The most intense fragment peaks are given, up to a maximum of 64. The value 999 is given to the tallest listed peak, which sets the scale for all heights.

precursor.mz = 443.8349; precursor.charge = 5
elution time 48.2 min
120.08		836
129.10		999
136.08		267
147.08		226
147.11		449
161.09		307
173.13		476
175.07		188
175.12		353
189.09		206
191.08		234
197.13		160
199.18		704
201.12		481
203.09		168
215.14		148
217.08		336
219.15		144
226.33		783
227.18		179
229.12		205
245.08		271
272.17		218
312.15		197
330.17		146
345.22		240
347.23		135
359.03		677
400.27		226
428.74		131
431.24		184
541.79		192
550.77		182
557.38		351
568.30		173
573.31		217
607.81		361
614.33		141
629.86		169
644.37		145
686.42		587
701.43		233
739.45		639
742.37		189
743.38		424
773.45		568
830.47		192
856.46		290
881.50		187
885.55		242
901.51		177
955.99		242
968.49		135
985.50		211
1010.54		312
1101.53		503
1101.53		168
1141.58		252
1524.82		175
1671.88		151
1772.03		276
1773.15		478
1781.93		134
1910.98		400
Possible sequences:
1) LSSQQFHEAASKAESTIKPR (99%)
PTMs: none | Elemental formula: C95H155N29O32 | Calculated mass: 2214.1393 Da | Precursor mass error: -0.5 ppm | Bonds covered: 10 of 19 | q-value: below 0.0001 | Source protein: MICOS complex subunit Mic25 (Chchd6, D4A7N1) | Residues: 198-217 | Observed mass: 2214.138 Da | Order taken from the database: L1-S2, S3-Q5, H7-E8, A9-K12, S15-I17
Identified fragments: 175.12: y(1), 272.17: y(2), 400.27: y(3), 701.43: y(6), 830.47: y(7), 901.51: y(8), 629.86: y(12)++, 1524.82: y(14), 1671.88: y(15), 201.12: b(2), 1781.93: y(16)-H2O, 1910.98: y(17)-NH3, 955.99: y(17)-NH3++, 173.13: a(2), 120.08: F immonium
Likely also present: TSMESLIHHFK (3+), giving 147.11: y(1), 189.09: b(2), 431.24: y(3), 568.30: y(4), 881.50: y(7), 1010.54: y(8), 1141.58: y(9)

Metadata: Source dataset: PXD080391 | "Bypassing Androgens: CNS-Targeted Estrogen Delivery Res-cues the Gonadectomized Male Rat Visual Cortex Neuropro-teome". Material from Rattus norvegicus was analysed. Experimental condition: strain: Brown Norway; material: visual cortex. For digestion, trypsin was used. Run on Orbitrap Exploris 480.